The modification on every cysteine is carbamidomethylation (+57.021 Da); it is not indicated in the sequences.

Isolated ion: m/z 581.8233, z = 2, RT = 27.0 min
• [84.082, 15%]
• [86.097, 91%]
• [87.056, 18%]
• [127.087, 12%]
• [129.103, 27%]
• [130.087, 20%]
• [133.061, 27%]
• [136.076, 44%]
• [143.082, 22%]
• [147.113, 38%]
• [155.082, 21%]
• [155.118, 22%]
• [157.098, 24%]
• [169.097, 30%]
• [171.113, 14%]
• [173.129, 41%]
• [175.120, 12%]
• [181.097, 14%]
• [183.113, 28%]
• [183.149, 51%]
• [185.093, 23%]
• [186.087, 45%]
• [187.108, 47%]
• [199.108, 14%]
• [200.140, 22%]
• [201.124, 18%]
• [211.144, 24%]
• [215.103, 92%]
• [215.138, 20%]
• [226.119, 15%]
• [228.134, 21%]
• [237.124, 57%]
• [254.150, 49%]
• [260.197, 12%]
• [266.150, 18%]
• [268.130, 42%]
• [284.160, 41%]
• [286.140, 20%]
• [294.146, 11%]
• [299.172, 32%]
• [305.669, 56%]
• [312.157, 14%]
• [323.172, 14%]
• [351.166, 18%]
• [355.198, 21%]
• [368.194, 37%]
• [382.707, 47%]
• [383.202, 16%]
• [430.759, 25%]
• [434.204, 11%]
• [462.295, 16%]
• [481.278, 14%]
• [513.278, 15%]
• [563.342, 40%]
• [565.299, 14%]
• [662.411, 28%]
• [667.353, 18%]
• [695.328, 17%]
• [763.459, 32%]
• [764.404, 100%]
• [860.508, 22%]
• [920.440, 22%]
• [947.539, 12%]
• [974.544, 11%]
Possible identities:
#1 STPLPGPPGSPR, probability 95%
PTMs: none; Molecular formula: C51H83N15O16; Calculated mass: 1161.6142 Da; Share of listed intensity explained: 23%; Cleavages seen: 7 of 11; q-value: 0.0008; Protein: BR serine/threonine kinase 1 (BRSK1, A0ABI7YSG3); Residues: 557-568; Organism: Felis catus; Measured neutral mass: 1161.632 Da; Residues whose order the peaks leave open: S1-T2, P8-P11
What each peak is: Imm-L/I = 86.097 | y(1) = 175.120 | b(3)-18 = 268.130 | b(3) = 286.140 | y(6)(2+) = 305.669 | y(8)(2+) = 382.707 | y(5) = 513.278 | y(7) = 667.353 | y(8) = 764.404 | y(10) = 974.544
Probably mixed in: VDSPTVTTTLK, charge 2, m/z 581.32; its peaks: y(1) = 147.113 | b(2) = 215.103 | y(2) = 260.197 | y(4) = 462.295 | y(5) = 563.342 | y(6) = 662.411 | y(7) = 763.459 | y(8) = 860.508 | y(9) = 947.539

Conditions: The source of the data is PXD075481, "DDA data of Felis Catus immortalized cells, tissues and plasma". Sampled organism(s): Felis catus. Experimental condition: material: brain tissue; health: healthy. Enzyme: trypsin. Instrument and fragmentation method: Q Exactive HF, HCD.